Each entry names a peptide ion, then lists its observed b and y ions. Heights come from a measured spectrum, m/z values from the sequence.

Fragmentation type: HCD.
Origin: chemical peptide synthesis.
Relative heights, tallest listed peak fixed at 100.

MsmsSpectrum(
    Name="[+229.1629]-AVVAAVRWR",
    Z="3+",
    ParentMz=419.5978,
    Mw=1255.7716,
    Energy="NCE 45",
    data=[(857.510, 4, "y7"), (758.442, 8, "y6"), (740.487, 2, "b6"), (687.405, 2, "y5"), (641.418, 10, "b5"), (616.368, 2, "y4"), (570.381, 25, "b4"), (517.299, 2, "y3"), (499.344, 47, "b3"), (478.793, 5, "y8++"), (448.798, 1, "b7++"), (429.259, 7, "y7++"), (400.276, 100, "b2"), (379.725, 4, "y6++"), (361.198, 21, "y2"), (308.688, 2, "y4++"), (301.207, 80, "b1"), (175.119, 45, "y1")]
)

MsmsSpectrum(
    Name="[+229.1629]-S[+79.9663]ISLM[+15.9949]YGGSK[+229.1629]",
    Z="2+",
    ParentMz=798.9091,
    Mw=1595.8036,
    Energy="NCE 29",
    data=[(1200.650, 17, "y9"), (1087.566, 32, "y8"), (1020.467, 6, "b6"), (1000.534, 13, "y7"), (887.449, 25, "y6"), (857.404, 9, "b5"), (740.414, 100, "y5"), (710.369, 15, "b4"), (597.285, 7, "b3"), (577.351, 85, "y4"), (520.329, 30, "y3"), (510.253, 7, "b2"), (463.308, 22, "y2"), (397.169, 80, "b1"), (376.276, 52, "y1")]
)

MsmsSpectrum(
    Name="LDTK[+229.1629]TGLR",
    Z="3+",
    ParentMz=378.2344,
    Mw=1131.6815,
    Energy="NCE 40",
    data=[(510.306, 13, "y7++"), (452.793, 21, "y6++"), (446.272, 33, "y4"), (402.269, 9, "y5++"), (345.224, 21, "y3"), (344.216, 7, "b4++"), (288.203, 8, "y2"), (229.118, 15, "b2"), (175.119, 100, "y1")]
)

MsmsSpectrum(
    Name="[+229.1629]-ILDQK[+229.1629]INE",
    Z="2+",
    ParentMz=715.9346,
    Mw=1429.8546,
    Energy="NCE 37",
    data=[(1088.615, 26, "y7"), (975.531, 15, "y6"), (860.504, 39, "y5"), (732.445, 9, "y4"), (699.424, 11, "b4"), (642.408, 25, "b7++"), (585.387, 18, "b6++"), (571.365, 79, "b3"), (528.845, 36, "b5++"), (456.338, 20, "b2"), (343.254, 100, "b1")]
)

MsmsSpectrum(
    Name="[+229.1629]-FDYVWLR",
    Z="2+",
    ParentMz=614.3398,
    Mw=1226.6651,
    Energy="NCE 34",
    data=[(1053.561, 19, "b6"), (940.477, 55, "b5"), (851.441, 19, "y6"), (754.397, 100, "b4"), (736.414, 80, "y5"), (655.329, 46, "b3"), (573.351, 5, "y4"), (492.266, 70, "b2"), (474.282, 7, "y3"), (377.239, 11, "b1"), (288.203, 5, "y2"), (175.119, 81, "y1")]
)